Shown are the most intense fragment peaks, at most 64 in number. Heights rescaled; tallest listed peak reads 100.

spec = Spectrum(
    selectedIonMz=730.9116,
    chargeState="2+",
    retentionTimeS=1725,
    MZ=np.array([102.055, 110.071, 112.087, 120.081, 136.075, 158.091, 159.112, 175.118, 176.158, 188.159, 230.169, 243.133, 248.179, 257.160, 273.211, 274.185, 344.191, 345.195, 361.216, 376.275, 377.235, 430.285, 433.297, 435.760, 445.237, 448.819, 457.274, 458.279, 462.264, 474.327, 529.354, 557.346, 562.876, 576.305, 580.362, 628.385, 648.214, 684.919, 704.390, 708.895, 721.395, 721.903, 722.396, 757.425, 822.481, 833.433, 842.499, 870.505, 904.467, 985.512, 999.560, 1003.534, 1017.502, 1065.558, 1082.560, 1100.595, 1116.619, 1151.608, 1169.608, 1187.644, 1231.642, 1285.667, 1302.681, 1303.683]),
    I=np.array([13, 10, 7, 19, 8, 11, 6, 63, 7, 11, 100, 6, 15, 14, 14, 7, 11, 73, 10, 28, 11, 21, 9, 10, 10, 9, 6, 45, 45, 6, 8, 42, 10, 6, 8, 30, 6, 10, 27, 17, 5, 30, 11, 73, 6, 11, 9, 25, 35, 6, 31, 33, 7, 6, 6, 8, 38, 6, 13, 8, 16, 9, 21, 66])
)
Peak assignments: [(175.118, "y_1+ +R"), (274.185, "y_2+ +V"), (361.216, "y_3+ +S"), (462.264, "y_4+ +T"), (704.390, "y_6+ +LE"), (833.433, "y_7+ +E"), (904.467, "y_8+ +A"), (1003.534, "y_9+ +V"), (1116.619, "y_10+ +L"), (345.195, "b_1+ +[+229.1629]-D"), (458.279, "b_2+ +L"), (557.346, "b_3+ +V"), (628.385, "b_4+ +A"), (757.425, "b_5+ +E"), (870.505, "b_6+ +L"), (999.560, "b_7+ +E"), (1100.595, "b_8+ +T"), (158.091, "y_1-NH3+"), (257.160, "y_2-NH3+"), (344.191, "y_3-NH3+"), (445.237, "y_4-NH3+"), (1169.608, "b_9-H2O+"), (430.285, "a_2+"), (529.354, "a_3+"), (721.903, "p-H2O++"), (722.396, "p-NH3++"), (243.133, "internal EL"), (102.055, "imm(E)"), (112.087, "imm(R-NH3)"), (230.169, "tag ion")]
Matches:
1. [+229.1629]-DLVAELETSVR	confident, 99%
Molecular formula: C60[13C]4H110N15[15N]O22
Error: +0.1 ppm
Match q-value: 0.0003
Taxon: Gallus gallus
Observed mass: 1459.809 Da

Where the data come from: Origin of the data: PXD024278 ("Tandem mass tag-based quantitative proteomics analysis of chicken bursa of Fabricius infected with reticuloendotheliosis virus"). The sample was prepared from Gallus gallus. Sample details: strain: specific-pathogen-free chicken; material: bursa of Fabricius; fraction: 5. The proteins had been digested by trypsin. Acquired on Q Exactive Plus with HCD.